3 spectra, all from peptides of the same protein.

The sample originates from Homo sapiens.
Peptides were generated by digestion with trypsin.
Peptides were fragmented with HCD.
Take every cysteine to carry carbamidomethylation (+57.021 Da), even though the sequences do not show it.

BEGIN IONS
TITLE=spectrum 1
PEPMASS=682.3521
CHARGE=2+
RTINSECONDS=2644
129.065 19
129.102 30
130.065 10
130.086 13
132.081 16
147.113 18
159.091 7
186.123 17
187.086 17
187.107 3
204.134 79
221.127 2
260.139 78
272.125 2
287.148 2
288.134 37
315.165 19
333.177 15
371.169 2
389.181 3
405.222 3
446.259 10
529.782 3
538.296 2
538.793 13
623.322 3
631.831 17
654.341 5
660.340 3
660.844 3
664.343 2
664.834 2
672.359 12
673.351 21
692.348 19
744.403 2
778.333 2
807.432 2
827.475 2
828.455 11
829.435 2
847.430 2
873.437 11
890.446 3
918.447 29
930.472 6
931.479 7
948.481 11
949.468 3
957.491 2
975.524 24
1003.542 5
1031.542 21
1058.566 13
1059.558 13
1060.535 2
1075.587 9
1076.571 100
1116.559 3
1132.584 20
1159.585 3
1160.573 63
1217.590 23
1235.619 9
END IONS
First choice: TWTFRPQ(deam)LEGK, probability 99%
Peaks accounted for: y9 at 1076.571, y2 at 204.134, a2 at 260.139, b9 at 1160.573, b2 at 288.134, y1-H2O at 129.102, b7 at 918.447, y8 at 975.524, b10 at 1217.590, prec-H2O++ at 673.351, a9 at 1132.584, y3-H2O at 315.165, b5 at 692.348, y1 at 147.113, y10++ at 631.831, y2-H2O at 186.123, y3 at 333.177, y1-NH3 at 130.086, y9++ at 538.793, y9-H2O at 1058.566, y6 at 672.359, y7 at 828.455, y4 at 446.259, imm W at 159.091, y6-H2O at 654.341, y9-H2O++ at 529.782, TFR internal at 405.222, y2-NH3 at 187.107, y10-NH3++ at 623.322, b3 at 389.181, a7 at 890.446, b3-H2O at 371.169

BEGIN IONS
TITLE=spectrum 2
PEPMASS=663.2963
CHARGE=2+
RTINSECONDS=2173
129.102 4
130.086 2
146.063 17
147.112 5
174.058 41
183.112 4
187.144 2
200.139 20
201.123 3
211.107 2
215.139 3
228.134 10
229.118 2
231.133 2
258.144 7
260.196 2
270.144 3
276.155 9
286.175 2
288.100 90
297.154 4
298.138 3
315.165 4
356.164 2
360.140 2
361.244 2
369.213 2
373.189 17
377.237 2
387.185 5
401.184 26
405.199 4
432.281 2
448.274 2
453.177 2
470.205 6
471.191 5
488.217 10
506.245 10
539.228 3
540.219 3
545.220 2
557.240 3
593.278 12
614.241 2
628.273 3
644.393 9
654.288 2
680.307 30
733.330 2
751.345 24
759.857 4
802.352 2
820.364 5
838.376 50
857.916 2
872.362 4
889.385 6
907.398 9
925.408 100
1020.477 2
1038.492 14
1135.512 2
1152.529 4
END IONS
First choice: (ac)-MNLSSASSTEEK, probability 99%
Peaks accounted for: y9 at 925.408, b2 at 288.100, y8 at 838.376, b1 at 174.058, y6 at 680.307, b3 at 401.184, y7 at 751.345, NL-CO internal at 200.139, a1 at 146.063, a3 at 373.189, y10 at 1038.492, y5 at 593.278, b4 at 488.217, y4 at 506.245, NL internal at 228.134, y9-H2O at 907.398, y2 at 276.155, y2-H2O at 258.144, b4-H2O at 470.205, y3-H2O at 387.185, y1 at 147.112, b4-NH3 at 471.191, y3 at 405.199, NLS internal at 315.165, NLS-H2O internal at 297.154, y11 at 1152.529, LS-H2O internal at 183.112, y1-H2O at 129.102, LS internal at 201.123, b5-H2O at 557.240, b6-H2O at 628.273, y1-NH3 at 130.086, y11-NH3 at 1135.512, TEE internal at 360.140, y10-H2O at 1020.477, prec-H2O++ at 654.288

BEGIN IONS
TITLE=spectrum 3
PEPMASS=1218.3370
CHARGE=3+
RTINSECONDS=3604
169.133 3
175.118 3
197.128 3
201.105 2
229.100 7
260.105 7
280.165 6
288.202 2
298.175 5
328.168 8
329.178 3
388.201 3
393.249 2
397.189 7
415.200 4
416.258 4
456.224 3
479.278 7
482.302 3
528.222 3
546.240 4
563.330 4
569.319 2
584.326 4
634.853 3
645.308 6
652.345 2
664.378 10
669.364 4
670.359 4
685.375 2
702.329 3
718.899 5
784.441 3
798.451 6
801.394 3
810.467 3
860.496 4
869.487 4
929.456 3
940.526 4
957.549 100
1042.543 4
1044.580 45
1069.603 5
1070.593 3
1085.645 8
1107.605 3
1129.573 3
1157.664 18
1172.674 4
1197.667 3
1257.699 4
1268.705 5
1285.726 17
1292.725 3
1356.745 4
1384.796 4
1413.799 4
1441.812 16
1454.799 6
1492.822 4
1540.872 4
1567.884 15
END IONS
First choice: KMQPVTIASLQASVLPMVSMVGVQLSPPVTFQLR, probability 99%
Peaks accounted for: y8 at 957.549, y9 at 1044.580, y10 at 1157.664, y11 at 1285.726, y13 at 1441.812, b15 at 1567.884, y5 at 664.378, PMV internal at 328.168, y8++ at 479.278, PM internal at 229.100, MQ internal at 260.105, PVT-H2O internal at 280.165, PMVSMV internal at 645.308, b14 at 1454.799, b7 at 798.451, PVT internal at 298.175, b12 at 1268.705, b14-H2O++ at 718.899, b10 at 1069.603, y3 at 416.258, PMVS internal at 415.200, y4 at 563.330, y7 at 860.496, PPVTFQ internal at 670.359, y12 at 1384.796, y14 at 1540.872, y8-NH3 at 940.526, b13-H2O++ at 669.364, b5 at 584.326, PMVSM internal at 546.240, b8 at 869.487, PV-CO internal at 169.133, b15++ at 784.441, MQPV internal at 456.224, b3 at 388.201, PV internal at 197.128, y1 at 175.118, b12++ at 634.853, b11 at 1197.667, SLQ internal at 329.178, PM-CO internal at 201.105, b6 at 685.375, y2 at 288.202

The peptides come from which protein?
Nucleoplasmin-2 (NPM2, Q86SE8).

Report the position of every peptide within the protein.
MNLSSASSTEEK (1-12), TWTFRPQLEGK (29-39), KMQPVTIASLQASVLPMVSMVGVQLSPPVTFQLR (74-107).

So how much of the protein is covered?
Residue count: 57 covered of 214 total (27%).